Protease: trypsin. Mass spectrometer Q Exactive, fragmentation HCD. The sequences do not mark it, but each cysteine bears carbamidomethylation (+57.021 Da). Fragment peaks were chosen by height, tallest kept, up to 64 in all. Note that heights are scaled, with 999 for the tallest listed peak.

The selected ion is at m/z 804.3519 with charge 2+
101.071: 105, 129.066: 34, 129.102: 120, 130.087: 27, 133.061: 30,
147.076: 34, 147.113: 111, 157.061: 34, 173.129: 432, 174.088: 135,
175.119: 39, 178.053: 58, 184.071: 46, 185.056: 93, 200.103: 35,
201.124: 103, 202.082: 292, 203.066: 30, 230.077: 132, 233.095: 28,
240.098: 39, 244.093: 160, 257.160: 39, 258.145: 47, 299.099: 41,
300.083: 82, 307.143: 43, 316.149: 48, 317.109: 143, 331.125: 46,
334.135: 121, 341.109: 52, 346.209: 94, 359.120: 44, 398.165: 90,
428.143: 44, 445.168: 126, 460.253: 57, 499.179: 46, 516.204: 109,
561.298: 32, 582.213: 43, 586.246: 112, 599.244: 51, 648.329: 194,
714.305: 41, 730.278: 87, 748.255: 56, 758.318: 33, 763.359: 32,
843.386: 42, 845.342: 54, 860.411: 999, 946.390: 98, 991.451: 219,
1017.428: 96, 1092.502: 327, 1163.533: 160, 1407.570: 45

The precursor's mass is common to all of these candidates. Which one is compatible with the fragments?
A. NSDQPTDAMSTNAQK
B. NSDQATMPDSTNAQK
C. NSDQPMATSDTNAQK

Option B. Matched b and y ion counts: 9 for A, 15 for B and 10 for C.

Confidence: 0.99
Annotation: Imm-Q 101.07 | y1-H2O 129.10 | y1-NH3 130.09 | y1 147.11 | a2 174.09 | b2-H2O 184.07 | b2-NH3 185.06 | internal-QA 200.10 | b2 202.08 | internal-SD 203.07 | internal-TM 233.10 | internal-DQ 244.09 | y2-H2O 257.16 | y2-NH3 258.15 | b3-H2O 299.10 | b3-NH3 300.08 | b3 317.11 | internal-SDQ 331.13 | y3 346.21 | b4-NH3 428.14 | b4 445.17 | y4 460.25 | b5-NH3 499.18 | b5 516.20 | y5 561.30 | internal-PDSTNA 586.25 | b6-H2O 599.24 | y6 648.33 | b7-H2O 730.28 | y7 763.36 | y8-NH3 843.39 | b8 845.34 | y8 860.41 | y9 991.45 | y10 1092.50 | y11 1163.53